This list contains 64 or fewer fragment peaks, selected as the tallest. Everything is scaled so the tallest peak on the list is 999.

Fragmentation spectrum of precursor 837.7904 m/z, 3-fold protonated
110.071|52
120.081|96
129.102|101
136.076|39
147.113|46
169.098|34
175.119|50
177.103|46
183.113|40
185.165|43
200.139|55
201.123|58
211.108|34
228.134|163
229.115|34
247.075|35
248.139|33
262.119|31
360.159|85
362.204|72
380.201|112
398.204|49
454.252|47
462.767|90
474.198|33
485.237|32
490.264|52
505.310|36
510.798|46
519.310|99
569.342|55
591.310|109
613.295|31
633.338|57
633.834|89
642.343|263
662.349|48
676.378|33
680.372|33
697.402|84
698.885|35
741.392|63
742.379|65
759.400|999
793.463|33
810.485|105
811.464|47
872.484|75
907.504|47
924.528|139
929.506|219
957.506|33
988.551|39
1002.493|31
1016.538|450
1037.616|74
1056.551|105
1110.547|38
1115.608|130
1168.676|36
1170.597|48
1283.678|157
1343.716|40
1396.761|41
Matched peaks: y1-H2O 129.102; y1 147.113; internal-PA 169.098; a2 200.139; b2-NH3 211.108; b2 228.134; internal-MD 247.075; internal-LMD 360.159; y3 362.204; y7^2 380.201; internal-PATQ 398.204; b9-NH3^2 454.252; b9^2 462.767; internal-PATQS 485.237; y4 490.264; b10-NH3^2 510.798; b10^2 519.310; b6 569.342; y5 591.310; internal-PATQSQ 613.295; b12-H2O^2 633.338; b12-NH3^2 633.834; b12^2 642.343; y6 662.349; b7-NH3 680.372; b7 697.402; b13^2 698.885; y7-H2O 741.392; y7-NH3 742.379; y7 759.400; b8-NH3 793.463; b8 810.485; y8 872.484; b9-NH3 907.504; b9 924.528; y9 929.506; y10 1016.538; b10 1037.616; y11 1115.608; b12 1283.678; y13 1343.716; b13 1396.761
Candidates:
1. LNGGKVQLNLMDLVSGIPATQSQK - firm
PTMs: none; Chemical formula: C108H187N31O35S; Calculated monoisotopic mass: 2510.3527 Da; Precursor error: -1.3 ppm; Matched intensity: 82%; Cleavages seen: 18 of 23; Taxon: Homo sapiens; Stretches of unproven order: L1-N2, G3-V6, S22-Q23

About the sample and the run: The sample is from Homo sapiens. Conditions of this sample: material: integrin adhesion complexes from keratinocytes; time: 72 h culture; extract: DTBP-crosslinked integrin adhesion complex isolation, in-gel trypsin digestion. The peptides come from proteins digested with trypsin. Spectra were acquired on Q Exactive HF.